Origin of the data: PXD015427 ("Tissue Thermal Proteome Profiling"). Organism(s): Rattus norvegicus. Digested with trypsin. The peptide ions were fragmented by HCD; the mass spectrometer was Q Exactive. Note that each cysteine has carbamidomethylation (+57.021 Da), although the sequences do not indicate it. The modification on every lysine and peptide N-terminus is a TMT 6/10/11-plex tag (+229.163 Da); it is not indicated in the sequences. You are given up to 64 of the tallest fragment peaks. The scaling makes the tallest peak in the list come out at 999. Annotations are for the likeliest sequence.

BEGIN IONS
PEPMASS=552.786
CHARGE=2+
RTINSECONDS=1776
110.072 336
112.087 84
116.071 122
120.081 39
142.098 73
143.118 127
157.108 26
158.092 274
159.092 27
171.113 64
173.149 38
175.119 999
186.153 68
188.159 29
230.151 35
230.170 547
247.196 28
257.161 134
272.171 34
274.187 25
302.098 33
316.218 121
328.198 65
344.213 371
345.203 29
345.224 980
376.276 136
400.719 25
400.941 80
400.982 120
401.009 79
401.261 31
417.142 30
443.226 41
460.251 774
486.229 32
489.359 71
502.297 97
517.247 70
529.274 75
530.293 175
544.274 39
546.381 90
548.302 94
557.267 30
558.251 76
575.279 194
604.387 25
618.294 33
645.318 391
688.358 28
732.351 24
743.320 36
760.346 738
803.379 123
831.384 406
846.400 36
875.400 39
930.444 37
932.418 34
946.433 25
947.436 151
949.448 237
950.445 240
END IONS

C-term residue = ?
Arginine, i.e. R.

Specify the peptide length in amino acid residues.
It has 7 residues.

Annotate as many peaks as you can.
y1 (175.119), y2 (274.187), y3 (345.224), y4 (460.251), y5 (575.279), b1 (344.213), b2 (530.293), b3 (645.318), b4 (760.346), b5 (831.384), b6 (930.444), y1-H2O (157.108), y1-NH3 (158.092), y2-NH3 (257.161), y3-NH3 (328.198), y4-NH3 (443.226), y5-H2O (557.267), y5-NH3 (558.251), b4-NH3 (743.320), a1 (316.218), a2 (502.297), a4 (732.351), p-NH3²⁺ (544.274), internal AV-CO (143.118), internal AV (171.113), internal N[+0.9840]DA (302.098), internal WN[+0.9840]D (417.142), imm(R-NH3) (112.087), imm(W) (159.092), whole tag (230.170)

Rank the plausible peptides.
NWN[+0.9840]DAVR, probability 99%

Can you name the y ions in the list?
y1, y2, y3, y4 and y5.

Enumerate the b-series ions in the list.
b1, b2, b3, b4, b5 and b6.

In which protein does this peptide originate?
Cd209b protein (Clec4m, Q5BK08), residues 223 to 229 (shared; other genes: 1).

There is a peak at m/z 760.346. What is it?
m/z 760.346 is b4: the first 4 residues (NWND), charge 1+.